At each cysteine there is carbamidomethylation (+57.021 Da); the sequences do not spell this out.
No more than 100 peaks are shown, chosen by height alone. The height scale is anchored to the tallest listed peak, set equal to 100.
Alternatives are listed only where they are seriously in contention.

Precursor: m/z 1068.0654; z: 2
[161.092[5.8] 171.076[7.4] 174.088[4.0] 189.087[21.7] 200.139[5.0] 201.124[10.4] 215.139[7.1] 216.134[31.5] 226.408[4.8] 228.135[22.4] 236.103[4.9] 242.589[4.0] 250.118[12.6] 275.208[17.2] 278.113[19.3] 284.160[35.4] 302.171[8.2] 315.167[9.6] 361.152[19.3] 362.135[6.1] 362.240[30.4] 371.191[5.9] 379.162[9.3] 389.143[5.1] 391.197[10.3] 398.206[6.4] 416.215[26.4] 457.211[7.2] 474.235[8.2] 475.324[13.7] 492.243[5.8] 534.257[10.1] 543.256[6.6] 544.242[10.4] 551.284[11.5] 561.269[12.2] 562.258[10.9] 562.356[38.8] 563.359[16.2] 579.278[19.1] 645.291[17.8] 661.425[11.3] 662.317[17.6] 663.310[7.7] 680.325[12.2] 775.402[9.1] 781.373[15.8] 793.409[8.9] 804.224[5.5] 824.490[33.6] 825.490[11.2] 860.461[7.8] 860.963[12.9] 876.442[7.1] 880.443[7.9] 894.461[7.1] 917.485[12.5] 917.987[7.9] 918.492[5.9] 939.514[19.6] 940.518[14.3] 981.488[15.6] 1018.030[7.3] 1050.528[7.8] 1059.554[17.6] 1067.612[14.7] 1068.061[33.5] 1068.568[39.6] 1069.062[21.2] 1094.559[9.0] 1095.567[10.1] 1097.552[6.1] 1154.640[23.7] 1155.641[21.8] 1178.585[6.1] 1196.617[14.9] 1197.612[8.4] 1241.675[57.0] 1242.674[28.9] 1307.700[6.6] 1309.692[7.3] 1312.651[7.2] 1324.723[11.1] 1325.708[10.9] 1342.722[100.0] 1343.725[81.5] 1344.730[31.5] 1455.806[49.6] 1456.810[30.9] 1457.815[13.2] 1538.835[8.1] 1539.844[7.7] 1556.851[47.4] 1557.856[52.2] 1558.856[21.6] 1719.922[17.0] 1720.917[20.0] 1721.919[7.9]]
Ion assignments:
275.208 y2 +KK
362.240 y3 +S
475.324 y4 +L
562.356 y5 +S
661.425 y6 +V
824.490 y7 +Y
939.514 y8 +D
1154.640 y10 +SK
1241.675 y11 +S
1342.722 y12 +T
1455.806 y13 +I
1556.851 y14 +T
1719.922 y15 +Y
860.461 y15²⁺
917.485 y16²⁺ +N
189.087 b2 +TS
302.171 b3 +L
416.215 b4 +N
579.278 b5 +Y
680.325 b6 +T
793.409 b7 +I
894.461 b8 +T
981.488 b9 +S
1196.617 b11 +SK
1324.723 y12-H2O
1538.835 y14-H2O
171.076 b2-H2O
284.160 b3-H2O
398.206 b4-H2O
561.269 b5-H2O
662.317 b6-H2O
775.402 b7-H2O
876.442 b8-H2O
161.092 a2
551.284 a5
1059.554 parent-NH3²⁺
1068.061 parent²⁺
200.139 internal LN-CO
201.124 internal SL
215.139 internal TI
216.134 internal SK
228.135 internal LN
250.118 internal NY-CO
278.113 internal NY
315.167 internal SLN
361.152 internal NYT-H2O
379.162 internal NYT
391.197 internal LNY
492.243 internal LNYT
563.359 y5 isotope
825.490 y7 isotope
860.963 y15²⁺ isotope
917.987 y16²⁺ isotope
918.492 y16²⁺ 2nd isotope
940.518 y8 isotope
1068.568 parent²⁺ isotope
1069.062 parent²⁺ 2nd isotope
1155.641 y10 isotope
1197.612 b11 isotope
1242.674 y11 isotope
1343.725 y12 isotope
1344.730 y12 2nd isotope
1456.810 y13 isotope
1457.815 y13 2nd isotope
1539.844 y14-H2O isotope
1557.856 y14 isotope
1558.856 y14 2nd isotope
1720.917 y15 isotope
1721.919 y15 2nd isotope
ID: TSLNYTITSSKDYVSLSKK
Certainty: 99%
Competing matches: -
Mods: none
Molecular formula: C94H155N23O33
Intensity explained: 86%
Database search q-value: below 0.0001
Taxon: Flavobacterium johnsoniae
Precursor neutral mass: 2134.116 Da
Residues whose order the peaks leave open: T1-S2, S10-K11

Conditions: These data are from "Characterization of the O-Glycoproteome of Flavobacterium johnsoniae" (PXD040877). Taxon: Flavobacterium johnsoniae UW101. Conditions of this sample: strain: UW101; extract: SDS-PAGE gel bands, trypsin digest. Protein cleavage by trypsin. The instrument used was Orbitrap Fusion Lumos.